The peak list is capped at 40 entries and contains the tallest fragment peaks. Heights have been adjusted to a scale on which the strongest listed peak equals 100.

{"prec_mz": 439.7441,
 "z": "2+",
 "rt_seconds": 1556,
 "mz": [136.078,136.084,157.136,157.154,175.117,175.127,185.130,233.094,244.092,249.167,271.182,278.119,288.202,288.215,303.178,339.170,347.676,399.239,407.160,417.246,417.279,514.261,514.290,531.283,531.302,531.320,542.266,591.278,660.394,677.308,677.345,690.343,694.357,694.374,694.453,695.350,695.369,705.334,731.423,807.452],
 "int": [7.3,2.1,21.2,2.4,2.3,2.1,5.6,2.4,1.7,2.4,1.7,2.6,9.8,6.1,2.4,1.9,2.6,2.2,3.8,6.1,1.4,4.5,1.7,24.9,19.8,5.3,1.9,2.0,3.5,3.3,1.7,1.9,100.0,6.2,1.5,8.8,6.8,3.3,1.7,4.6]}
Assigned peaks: 175.117 [y1+] | 288.202 [y2+] | 417.246 [y3+] | 531.283 [y4+] | 694.357 [y5+] | 347.676 [y5++] | 807.452 [y6+] | 185.130 [b2+] | 591.278 [b5+] | 271.182 [y2-NH3+] | 399.239 [y3-H2O+] | 514.261 [y4-NH3+] | 677.308 [y5-NH3+] | 339.170 [y5-NH3++] | 157.136 [a2+] | 244.092 [int NE] | 407.160 [int YNE] | 136.078 [immonium Y] | 695.350 [y5+ 13C]
Best candidate: ALYNEIR [almost certain, 99%]
Mods: none; Formula: C39H63N11O12; Theoretical neutral mass: 877.4658 Da; Intensity explained: 73%; Observed mass: 877.474 Da

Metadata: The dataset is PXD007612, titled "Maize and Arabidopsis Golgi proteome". Species in the dataset: Arabidopsis thaliana and Zea mays. Protein digestion was performed with trypsin. Run on TripleTOF 5600.